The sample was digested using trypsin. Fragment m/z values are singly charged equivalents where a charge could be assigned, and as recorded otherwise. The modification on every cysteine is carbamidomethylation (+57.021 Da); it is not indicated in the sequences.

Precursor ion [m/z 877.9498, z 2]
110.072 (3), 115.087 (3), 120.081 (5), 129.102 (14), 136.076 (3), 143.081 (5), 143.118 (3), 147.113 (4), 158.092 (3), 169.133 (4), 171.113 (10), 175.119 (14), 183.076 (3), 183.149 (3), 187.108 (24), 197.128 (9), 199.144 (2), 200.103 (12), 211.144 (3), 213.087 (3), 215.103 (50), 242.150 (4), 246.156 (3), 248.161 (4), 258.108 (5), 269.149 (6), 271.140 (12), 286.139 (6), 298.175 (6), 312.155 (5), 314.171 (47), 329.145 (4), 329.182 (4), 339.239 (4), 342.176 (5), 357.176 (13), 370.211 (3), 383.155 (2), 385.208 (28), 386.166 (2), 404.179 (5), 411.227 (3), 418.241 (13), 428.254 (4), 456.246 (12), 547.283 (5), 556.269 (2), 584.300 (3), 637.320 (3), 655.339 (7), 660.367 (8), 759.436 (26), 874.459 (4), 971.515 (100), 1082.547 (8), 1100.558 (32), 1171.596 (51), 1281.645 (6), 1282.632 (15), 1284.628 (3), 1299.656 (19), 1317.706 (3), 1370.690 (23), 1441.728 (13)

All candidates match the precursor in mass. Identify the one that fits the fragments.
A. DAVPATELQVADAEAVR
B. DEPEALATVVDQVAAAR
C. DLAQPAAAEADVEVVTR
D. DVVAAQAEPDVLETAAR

Option D: DVVAAQAEPDVLETAAR. The counts of b and y ions that match are 3 for A, 2 for B, 1 for C and 19 for D.

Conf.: 0.99
Fragment ions:
115.087 → AA-CO internal
143.081 → AA internal
143.118 → VA-CO internal
158.092 → y1-NH3
171.113 → VA internal
175.119 → y1
187.108 → a2
199.144 → VV internal
200.103 → AQ internal
213.087 → PD internal
215.103 → b2
242.150 → VAA internal
246.156 → y2
271.140 → AAQ internal
312.155 → PDV internal
314.171 → b3
329.145 → QAE internal
342.176 → AAQA internal
370.211 → VAAQ internal
385.208 → b4
418.241 → y4
456.246 → b5
547.283 → y5
584.300 → b6
655.339 → b7
660.367 → y6
759.436 → y7
874.459 → y8
971.515 → y9
1082.547 → y10-H2O
1100.558 → y10
1171.596 → y11
1281.645 → y12-H2O
1282.632 → y12-NH3
1299.656 → y12
1370.690 → y13
1441.728 → y14